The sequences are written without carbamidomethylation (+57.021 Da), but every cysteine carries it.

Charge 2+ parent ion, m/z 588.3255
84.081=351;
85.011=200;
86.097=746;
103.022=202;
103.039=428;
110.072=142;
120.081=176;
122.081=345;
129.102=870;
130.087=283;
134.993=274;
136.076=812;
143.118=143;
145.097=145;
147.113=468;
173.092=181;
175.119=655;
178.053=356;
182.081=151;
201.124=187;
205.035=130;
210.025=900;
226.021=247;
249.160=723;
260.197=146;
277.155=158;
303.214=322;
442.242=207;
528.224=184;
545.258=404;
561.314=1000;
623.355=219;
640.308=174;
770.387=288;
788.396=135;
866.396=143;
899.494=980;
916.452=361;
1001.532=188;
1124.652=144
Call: YLPREEQLK, 99%
Formula: C53H86N14O16; Monoisotopic mass: 1174.6346 Da; Mass error: +1.6 ppm; Measured neutral mass: 1174.636 Da; Order taken from the database: Y1-L2, P3-E6
Labelled peaks:
84.081=351 imm K-NH3;
85.011=200 none;
86.097=746 imm L/I;
103.022=202 none;
103.039=428 none;
110.072=142 none;
120.081=176 none;
122.081=345 none;
129.102=870 y1-H2O;
130.087=283 y1-NH3;
134.993=274 none;
136.076=812 imm Y;
143.118=143 none;
145.097=145 none;
147.113=468 y1;
173.092=181 none;
175.119=655 none;
178.053=356 none;
182.081=151 none;
201.124=187 none;
205.035=130 none;
210.025=900 none;
226.021=247 none;
249.160=723 a2;
260.197=146 y2;
277.155=158 b2;
303.214=322 none;
442.242=207 none;
528.224=184 none;
545.258=404 none;
561.314=1000 none;
623.355=219 none;
640.308=174 int. PREEQ;
770.387=288 b6-H2O;
788.396=135 b6;
866.396=143 none;
899.494=980 y7;
916.452=361 b7;
1001.532=188 none;
1124.652=144 none

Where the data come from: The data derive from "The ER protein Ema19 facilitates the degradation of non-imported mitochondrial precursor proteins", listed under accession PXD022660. The study's record names Chlamydomonas reinhardtii and Saccharomyces cerevisiae. Conditions of this sample: material: cell lysate; medium: full medium with 2% glucose; extract: GFP-Trap co-immunoprecipitation, on-bead tryptic digest. Digestion protease: trypsin. The measurements were made on Q Exactive HF. Fragments with a clear isotope pattern were recalculated as singly charged ions.